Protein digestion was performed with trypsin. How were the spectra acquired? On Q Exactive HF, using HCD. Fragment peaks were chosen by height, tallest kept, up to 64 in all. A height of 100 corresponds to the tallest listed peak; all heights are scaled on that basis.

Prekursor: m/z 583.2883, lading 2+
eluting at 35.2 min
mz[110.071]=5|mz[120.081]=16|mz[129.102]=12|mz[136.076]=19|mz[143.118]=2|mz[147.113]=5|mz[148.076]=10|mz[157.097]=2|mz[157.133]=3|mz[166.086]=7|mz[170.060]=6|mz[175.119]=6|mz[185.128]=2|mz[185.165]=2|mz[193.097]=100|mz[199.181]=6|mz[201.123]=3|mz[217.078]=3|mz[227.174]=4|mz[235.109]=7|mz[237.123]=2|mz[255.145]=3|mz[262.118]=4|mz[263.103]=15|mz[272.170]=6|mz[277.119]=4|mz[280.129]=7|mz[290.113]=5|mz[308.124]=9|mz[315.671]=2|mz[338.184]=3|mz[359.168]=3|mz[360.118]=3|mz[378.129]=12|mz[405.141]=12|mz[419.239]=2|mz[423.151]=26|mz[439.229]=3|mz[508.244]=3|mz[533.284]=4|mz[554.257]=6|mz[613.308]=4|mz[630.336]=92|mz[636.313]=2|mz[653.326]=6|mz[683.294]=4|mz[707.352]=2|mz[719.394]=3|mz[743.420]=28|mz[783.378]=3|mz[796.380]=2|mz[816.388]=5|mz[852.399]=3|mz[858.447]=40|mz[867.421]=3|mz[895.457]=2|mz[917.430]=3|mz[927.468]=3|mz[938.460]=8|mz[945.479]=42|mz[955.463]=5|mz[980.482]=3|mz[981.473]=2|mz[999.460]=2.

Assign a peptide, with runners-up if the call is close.
[Carbamidomethyl]-YSDIPNFPR
Match probability: 0.85

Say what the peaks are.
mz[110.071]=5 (unassigned)|mz[120.081]=16 (immonium F)|mz[129.102]=12 (unassigned)|mz[136.076]=19 (immonium Y)|mz[143.118]=2 (unassigned)|mz[147.113]=5 (unassigned)|mz[148.076]=10 (unassigned)|mz[157.097]=2 (unassigned)|mz[157.133]=3 (unassigned)|mz[166.086]=7 (unassigned)|mz[170.060]=6 (unassigned)|mz[175.119]=6 (y1+)|mz[185.128]=2 (unassigned)|mz[185.165]=2 (unassigned)|mz[193.097]=100 (a1+)|mz[199.181]=6 (unassigned)|mz[201.123]=3 (unassigned)|mz[217.078]=3 (unassigned)|mz[227.174]=4 (unassigned)|mz[235.109]=7 (unassigned)|mz[237.123]=2 (unassigned)|mz[255.145]=3 (y2-NH3+)|mz[262.118]=4 (int NF)|mz[263.103]=15 (unassigned)|mz[272.170]=6 (y2+)|mz[277.119]=4 (unassigned)|mz[280.129]=7 (a2+)|mz[290.113]=5 (b2-H2O+)|mz[308.124]=9 (b2+)|mz[315.671]=2 (y5++)|mz[338.184]=3 (unassigned)|mz[359.168]=3 (int PNF)|mz[360.118]=3 (unassigned)|mz[378.129]=12 (unassigned)|mz[405.141]=12 (b3-H2O+)|mz[419.239]=2 (y3+)|mz[423.151]=26 (b3+)|mz[439.229]=3 (unassigned)|mz[508.244]=3 (unassigned)|mz[533.284]=4 (y4+)|mz[554.257]=6 (unassigned)|mz[613.308]=4 (y5-NH3+)|mz[630.336]=92 (y5+)|mz[636.313]=2 (unassigned)|mz[653.326]=6 (unassigned)|mz[683.294]=4 (unassigned)|mz[707.352]=2 (unassigned)|mz[719.394]=3 (unassigned)|mz[743.420]=28 (y6+)|mz[783.378]=3 (unassigned)|mz[796.380]=2 (unassigned)|mz[816.388]=5 (unassigned)|mz[852.399]=3 (unassigned)|mz[858.447]=40 (y7+)|mz[867.421]=3 (unassigned)|mz[895.457]=2 (unassigned)|mz[917.430]=3 (unassigned)|mz[927.468]=3 (y8-H2O+)|mz[938.460]=8 (unassigned)|mz[945.479]=42 (y8+)|mz[955.463]=5 (unassigned)|mz[980.482]=3 (unassigned)|mz[981.473]=2 (unassigned)|mz[999.460]=2 (unassigned).

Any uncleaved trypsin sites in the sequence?
None.